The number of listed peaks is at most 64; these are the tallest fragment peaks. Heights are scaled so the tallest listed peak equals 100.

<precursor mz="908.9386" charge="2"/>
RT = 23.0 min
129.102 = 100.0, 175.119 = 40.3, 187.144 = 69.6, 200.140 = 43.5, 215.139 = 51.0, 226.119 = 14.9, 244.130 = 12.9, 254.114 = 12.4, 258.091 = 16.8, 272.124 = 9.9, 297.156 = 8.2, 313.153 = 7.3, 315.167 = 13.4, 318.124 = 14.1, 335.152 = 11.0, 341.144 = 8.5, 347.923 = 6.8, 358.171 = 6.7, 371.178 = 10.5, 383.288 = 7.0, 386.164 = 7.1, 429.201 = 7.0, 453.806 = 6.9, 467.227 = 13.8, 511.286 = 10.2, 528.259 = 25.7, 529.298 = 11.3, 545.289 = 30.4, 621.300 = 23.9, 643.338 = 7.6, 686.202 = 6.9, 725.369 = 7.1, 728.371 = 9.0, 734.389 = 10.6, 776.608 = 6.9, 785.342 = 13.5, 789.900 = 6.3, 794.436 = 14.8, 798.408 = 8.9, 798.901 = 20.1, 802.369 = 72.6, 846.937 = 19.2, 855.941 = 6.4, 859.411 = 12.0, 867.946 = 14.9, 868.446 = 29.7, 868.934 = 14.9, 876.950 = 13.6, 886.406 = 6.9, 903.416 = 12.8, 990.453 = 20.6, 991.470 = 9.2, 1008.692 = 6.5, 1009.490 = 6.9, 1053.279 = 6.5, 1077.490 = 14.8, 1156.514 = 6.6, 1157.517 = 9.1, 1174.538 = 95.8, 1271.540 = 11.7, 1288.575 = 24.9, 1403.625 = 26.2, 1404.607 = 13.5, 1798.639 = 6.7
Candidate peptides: {"TLAKDNPSSTPC[+57.0215]PLC[+57.0215]R": 0.99}
Monoisotopic mass: 1815.8608 Da | Precursor error: +1.0 ppm | Matched intensity: 61% | Bonds covered: 11 of 15 | Order not shown by the fragments: T1-L2, A3-K4, P11-C12, P13-L14
Fragment ions: y1 = 175.119; a2 = 187.144; internal AK = 200.140; b2 = 215.139; internal KD = 244.130; internal PSS-H2O = 254.114; internal PC[+57.0215] = 258.091; internal PSS = 272.124; internal AKD = 315.167; y2-NH3 = 318.124; y2 = 335.152; internal KDN = 358.171; internal C[+57.0215]PL = 371.178; b5-H2O = 511.286; y4-NH3 = 528.259; b5 = 529.298; y4 = 545.289; b6 = 643.338; y6-NH3 = 785.342; y6 = 802.369; y7-NH3 = 886.406; y7 = 903.416; y8 = 990.453; y9 = 1077.490; y10-H2O = 1156.514; y10-NH3 = 1157.517; y10 = 1174.538; y11-NH3 = 1271.540; y11 = 1288.575; y12 = 1403.625

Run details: Conditions of this sample: run type: standard. Method used for fragmentation: HCD. Source: synthetic peptides.